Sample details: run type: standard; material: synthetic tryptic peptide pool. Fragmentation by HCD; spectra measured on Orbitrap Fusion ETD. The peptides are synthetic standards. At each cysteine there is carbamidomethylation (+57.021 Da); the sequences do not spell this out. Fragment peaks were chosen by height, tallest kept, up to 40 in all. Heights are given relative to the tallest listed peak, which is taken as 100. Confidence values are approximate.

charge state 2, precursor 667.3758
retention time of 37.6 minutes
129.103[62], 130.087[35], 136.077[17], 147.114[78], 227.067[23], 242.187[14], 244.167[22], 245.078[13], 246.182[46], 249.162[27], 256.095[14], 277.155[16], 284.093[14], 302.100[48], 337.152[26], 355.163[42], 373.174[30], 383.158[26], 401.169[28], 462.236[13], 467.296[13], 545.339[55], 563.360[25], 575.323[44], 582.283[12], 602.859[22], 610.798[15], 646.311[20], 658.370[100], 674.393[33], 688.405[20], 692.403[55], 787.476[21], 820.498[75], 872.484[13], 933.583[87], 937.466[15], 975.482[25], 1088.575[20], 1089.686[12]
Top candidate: EDGVLKEGFLVK
Estimated confidence: 99%
Mods: none; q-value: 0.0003; Measured neutral mass: 1332.737 Da; Order not fixed by the main ion series: G8-F9
Fragment ions:
129.103[62] [y(1)-H2O], 130.087[35] [y(1)-NH3], 136.077[17] [n/a], 147.114[78] [y(1)], 227.067[23] [b(2)-H2O], 242.187[14] [int LK], 244.167[22] [n/a], 245.078[13] [b(2)], 246.182[46] [y(2)], 249.162[27] [n/a], 256.095[14] [n/a], 277.155[16] [n/a], 284.093[14] [b(3)-H2O], 302.100[48] [b(3)], 337.152[26] [n/a], 355.163[42] [n/a], 373.174[30] [a(4)], 383.158[26] [b(4)-H2O], 401.169[28] [b(4)], 462.236[13] [int KEGF], 467.296[13] [y(8)++], 545.339[55] [y(10)++], 563.360[25] [y(5)], 575.323[44] [n/a], 582.283[12] [n/a], 602.859[22] [y(11)++], 610.798[15] [n/a], 646.311[20] [n/a], 658.370[100] [prec-H2O++], 674.393[33] [y(6)-H2O], 688.405[20] [n/a], 692.403[55] [y(6)], 787.476[21] [n/a], 820.498[75] [y(7)], 872.484[13] [n/a], 933.583[87] [y(8)], 937.466[15] [n/a], 975.482[25] [b(9)], 1088.575[20] [b(10)], 1089.686[12] [y(10)]